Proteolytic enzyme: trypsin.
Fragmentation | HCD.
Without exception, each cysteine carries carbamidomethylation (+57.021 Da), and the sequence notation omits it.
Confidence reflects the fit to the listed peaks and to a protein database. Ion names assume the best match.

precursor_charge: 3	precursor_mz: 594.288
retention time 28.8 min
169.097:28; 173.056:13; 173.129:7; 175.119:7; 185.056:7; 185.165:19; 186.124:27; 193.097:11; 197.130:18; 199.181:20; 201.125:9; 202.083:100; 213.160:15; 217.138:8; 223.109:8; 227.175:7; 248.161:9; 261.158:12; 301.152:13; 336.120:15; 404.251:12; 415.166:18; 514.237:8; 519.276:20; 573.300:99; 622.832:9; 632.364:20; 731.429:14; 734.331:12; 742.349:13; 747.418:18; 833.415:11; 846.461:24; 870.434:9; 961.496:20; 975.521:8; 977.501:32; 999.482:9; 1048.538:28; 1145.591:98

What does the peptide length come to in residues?
Peptide length = 16 residues.

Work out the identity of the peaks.
404.251 → y3 +KEK
519.276 → y4 +D
632.364 → y5 +L
731.429 → y6 +V
846.461 → y7 +D
977.501 → y8 +M
1048.538 → y9 +A
1145.591 → y10 +P
573.300 → y10(2+)
622.832 → y11(2+) +V
833.415 → y15(2+)
173.056 → b2 +DG
336.120 → b3 +Y
169.097 → PA internal
185.165 → VL-CO internal
197.130 → VP internal
202.083 → SN internal
213.160 → VL internal
301.152 → SNV internal
415.166 → PAMD internal
514.237 → PAMDV internal

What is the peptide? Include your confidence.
{"DGYSNVPAMDVLDKEK": "99%"}

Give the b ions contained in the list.
b2 and b3.

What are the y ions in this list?
y3, y4, y5, y6, y7, y8, y9, y10, y11 and y15.

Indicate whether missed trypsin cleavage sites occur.
The missed-cleavage count is 1, with no cut after K14.

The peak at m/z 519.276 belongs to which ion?
m/z: 519.276 | Ion: y4 | Description: the last 4 residues (DKEK), charge 1+